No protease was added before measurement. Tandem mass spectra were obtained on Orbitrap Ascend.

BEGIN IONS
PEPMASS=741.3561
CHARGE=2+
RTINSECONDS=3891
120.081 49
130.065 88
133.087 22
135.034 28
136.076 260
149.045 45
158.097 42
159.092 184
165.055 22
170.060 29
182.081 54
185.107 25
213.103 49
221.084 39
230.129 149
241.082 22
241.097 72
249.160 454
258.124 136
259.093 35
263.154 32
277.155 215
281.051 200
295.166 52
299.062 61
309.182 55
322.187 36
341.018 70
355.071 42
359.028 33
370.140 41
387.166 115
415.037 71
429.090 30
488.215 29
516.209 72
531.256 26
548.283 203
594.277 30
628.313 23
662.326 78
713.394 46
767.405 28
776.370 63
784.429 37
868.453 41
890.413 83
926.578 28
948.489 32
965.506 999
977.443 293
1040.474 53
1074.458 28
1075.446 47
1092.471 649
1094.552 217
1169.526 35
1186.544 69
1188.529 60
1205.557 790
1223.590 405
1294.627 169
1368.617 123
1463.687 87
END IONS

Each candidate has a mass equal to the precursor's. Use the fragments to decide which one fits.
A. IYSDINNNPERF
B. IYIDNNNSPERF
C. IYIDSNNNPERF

Answer: C
The counts of b and y ions that match are 8 for A, 7 for B and 10 for C.

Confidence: 0.99
Assignments:
322.187: y2
548.283: y4
662.326: y5
776.370: y6
890.413: y7
977.443: y8
1092.471: y9
1205.557: y10
1368.617: y11
277.155: b2
531.256: y4-NH3
1074.458: y9-H2O
1075.446: y9-NH3
1188.529: y10-NH3
594.277: y10-H2O 2+
249.160: a2
120.081: Imm-F
136.076: Imm-Y
Another precursor seems to contribute: WAEEPTNRTTLY, charge 2, m/z 740.86; its peaks: y1 182.081, b2 258.124, y2 295.166, b3 387.166, b4 516.209, y6 767.405, y7 868.453, y8 965.506, y9 1094.552, b10 1186.544, y10 1223.590, y11 1294.627